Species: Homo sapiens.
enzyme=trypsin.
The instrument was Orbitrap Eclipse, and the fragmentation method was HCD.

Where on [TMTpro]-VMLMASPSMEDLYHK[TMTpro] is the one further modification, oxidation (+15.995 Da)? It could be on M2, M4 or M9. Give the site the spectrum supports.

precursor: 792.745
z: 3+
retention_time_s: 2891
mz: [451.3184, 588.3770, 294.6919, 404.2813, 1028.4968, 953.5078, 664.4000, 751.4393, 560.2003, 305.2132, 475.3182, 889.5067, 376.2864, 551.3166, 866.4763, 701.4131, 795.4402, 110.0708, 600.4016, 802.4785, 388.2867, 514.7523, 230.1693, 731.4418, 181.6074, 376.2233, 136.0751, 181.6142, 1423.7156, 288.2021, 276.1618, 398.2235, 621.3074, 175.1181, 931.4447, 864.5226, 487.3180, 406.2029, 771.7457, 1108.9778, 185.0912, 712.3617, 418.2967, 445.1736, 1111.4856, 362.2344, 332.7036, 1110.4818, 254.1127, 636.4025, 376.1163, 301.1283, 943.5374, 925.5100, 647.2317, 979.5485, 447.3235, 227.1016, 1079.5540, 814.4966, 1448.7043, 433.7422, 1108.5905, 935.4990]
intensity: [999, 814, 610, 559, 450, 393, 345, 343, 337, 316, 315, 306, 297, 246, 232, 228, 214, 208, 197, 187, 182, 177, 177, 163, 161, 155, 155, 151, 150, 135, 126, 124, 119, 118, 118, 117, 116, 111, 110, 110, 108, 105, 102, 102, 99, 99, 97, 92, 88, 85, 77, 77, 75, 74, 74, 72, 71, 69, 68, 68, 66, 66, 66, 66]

The site of modification is M2; the peptide is [TMTpro]-VM[Oxidation]LMASPSMEDLYHK[TMTpro]. M2 fits b2 at 551.3166 and b3 at 664.4000; the alternative, M4, fails to. The assignment to M2 agrees with b2 at 551.3166, b3 at 664.4000 and b6 at 953.5078, while the assignment to M9 does not.

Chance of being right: 99%
Ions assigned:
m/z 110.0708: immonium H
m/z 136.0751: immonium Y
m/z 185.0912: int. SP
m/z 294.6919: y2++
m/z 301.1283: int. YH
m/z 305.2132: whole tag
m/z 376.1163: int. MED
m/z 376.2233: y3++
m/z 376.2864: a1
m/z 404.2813: b1
m/z 445.1736: int. PSME
m/z 451.3184: y1
m/z 487.3180: b2-CH4SO
m/z 551.3166: b2
m/z 560.2003: int. PSMED
m/z 588.3770: y2
m/z 600.4016: b3-CH4SO
m/z 636.4025: a3
m/z 664.4000: b3
m/z 712.3617: y9++
m/z 731.4418: b4-CH4SO
m/z 751.4393: y3
m/z 795.4402: b4
m/z 802.4785: b5-CH4SO
m/z 864.5226: y4
m/z 866.4763: b5
m/z 889.5067: b6-CH4SO
m/z 925.5100: a6
m/z 935.4990: b6-H2O
m/z 953.5078: b6
m/z 979.5485: y5
m/z 1108.5905: y6
m/z 1423.7156: y9
m/z 1448.7043: b11-CH4SO